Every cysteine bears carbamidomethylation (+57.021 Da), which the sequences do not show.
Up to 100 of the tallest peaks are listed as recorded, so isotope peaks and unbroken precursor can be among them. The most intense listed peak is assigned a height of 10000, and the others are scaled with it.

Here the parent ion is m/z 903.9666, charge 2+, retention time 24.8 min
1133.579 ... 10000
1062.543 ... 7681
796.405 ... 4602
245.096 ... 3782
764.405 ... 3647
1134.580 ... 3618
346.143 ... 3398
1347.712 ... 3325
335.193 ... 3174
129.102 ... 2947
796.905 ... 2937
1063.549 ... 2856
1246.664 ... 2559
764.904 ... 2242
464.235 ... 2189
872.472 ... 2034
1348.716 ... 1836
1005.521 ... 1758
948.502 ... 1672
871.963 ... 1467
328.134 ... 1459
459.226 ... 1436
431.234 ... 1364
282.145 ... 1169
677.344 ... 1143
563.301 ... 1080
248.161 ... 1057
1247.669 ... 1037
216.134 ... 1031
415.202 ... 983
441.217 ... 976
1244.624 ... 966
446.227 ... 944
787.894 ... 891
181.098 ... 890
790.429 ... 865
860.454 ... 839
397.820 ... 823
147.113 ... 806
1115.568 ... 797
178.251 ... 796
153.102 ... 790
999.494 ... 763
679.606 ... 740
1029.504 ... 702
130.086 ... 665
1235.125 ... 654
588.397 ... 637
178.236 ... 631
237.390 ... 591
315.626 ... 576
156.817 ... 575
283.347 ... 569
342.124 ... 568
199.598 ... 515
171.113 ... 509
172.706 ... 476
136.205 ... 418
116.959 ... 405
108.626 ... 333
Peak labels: 147.113 (y(1) +K); 248.161 (y(2) +T); 335.193 (y(3) +S); 464.235 (y(4) +E); 563.301 (y(5) +V); 677.344 (y(6) +N); 790.429 (y(7) +L); 948.502 (y(9) +GT); 1005.521 (y(10) +G); 1062.543 (y(11) +G); 1133.579 (y(12) +A); 1246.664 (y(13) +I); 1347.712 (y(14) +T); 796.405 (y(16) 2+ +PM(+15.99)); 860.454 (y(17) 2+ +K); 216.134 (b(2) +SK); 1244.624 (b(13)); 129.102 (y(1)-H2O); 130.086 (y(1)-NH3); 446.227 (y(4)-H2O); 1115.568 (y(12)-H2O); 764.405 (y(16)-CH4SO 2+); 787.894 (y(16)-NH3 2+); 999.494 (b(11)-H2O); 871.963 (p-CH4SO 2+); 245.096 (int PM(+15.99)); 328.134 (int PM(+15.99)T-H2O); 346.143 (int PM(+15.99)T); 459.226 (int PM(+15.99)TI); 764.904 (y(16)-CH4SO 2+ isotope); 796.905 (y(16) 2+ isotope); 872.472 (p-CH4SO 2+ isotope); 1063.549 (y(11) isotope); 1134.580 (y(12) isotope); 1247.669 (y(13) isotope); 1348.716 (y(14) isotope)
Candidate sequences: {"SKPM(+15.99)TIAGGGTLNVESTK": "very high"}
Modifications: oxidation on M4
Calculated mass: 1805.9193 Da
Precursor error: -0.4 ppm
Intensity explained: 83%
Backbone bonds with an ion: 15 of 17
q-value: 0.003
Specificity: one end was not made by the enzyme

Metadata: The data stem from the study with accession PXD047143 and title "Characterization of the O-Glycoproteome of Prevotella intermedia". Taxonomy: Prevotella intermedia ATCC 25611 = DSM 20706. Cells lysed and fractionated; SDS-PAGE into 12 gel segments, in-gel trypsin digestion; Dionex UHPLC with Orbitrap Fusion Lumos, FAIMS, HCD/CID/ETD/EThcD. Conditions of this sample: strain: ATCC 25611. Peptides were generated by digestion with trypsin. Instrument of acquisition: Orbitrap Fusion Lumos.